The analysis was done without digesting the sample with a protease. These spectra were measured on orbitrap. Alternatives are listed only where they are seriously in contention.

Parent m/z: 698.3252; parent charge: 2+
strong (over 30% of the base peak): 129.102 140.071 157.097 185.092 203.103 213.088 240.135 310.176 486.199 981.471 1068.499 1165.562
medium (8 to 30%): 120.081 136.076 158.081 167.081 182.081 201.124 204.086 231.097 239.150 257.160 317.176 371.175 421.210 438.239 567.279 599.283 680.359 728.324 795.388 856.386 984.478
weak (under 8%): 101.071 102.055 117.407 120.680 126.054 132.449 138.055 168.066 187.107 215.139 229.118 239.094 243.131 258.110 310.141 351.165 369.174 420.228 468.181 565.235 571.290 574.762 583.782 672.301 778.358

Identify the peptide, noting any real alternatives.
ETPSWDLEQKY
P(correct): 99%

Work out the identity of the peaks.
101.071 imm(Q) | 102.055 a1 | 136.076 imm(Y) | 157.097 int. PS-CO | 167.081 int. PS-H2O | 182.081 y1 | 185.092 int. PS | 201.124 int. DL-CO | 203.103 a2 | 213.088 b2-H2O | 229.118 int. DL | 231.097 b2 | 257.160 int. QK | 258.110 int. EQ | 310.141 b3-H2O | 310.176 y2 | 420.228 y3-H2O | 421.210 y3-NH3 | 438.239 y3 | 486.199 int. PSWD | 567.279 y4 | 574.762 y9-NH3++ | 599.283 b10-NH3++ | 680.359 y5 | 728.324 int. PSWDLE | 778.358 y6-NH3 | 795.388 y6 | 981.471 y7 | 1068.499 y8 | 1165.562 y9

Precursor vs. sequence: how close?
The mass error is +0.3 ppm, as the calculated m/z is 698.3250.

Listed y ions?
y1, y2, y3, y4, y5, y6, y7, y8 and y9.

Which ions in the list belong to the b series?
b2.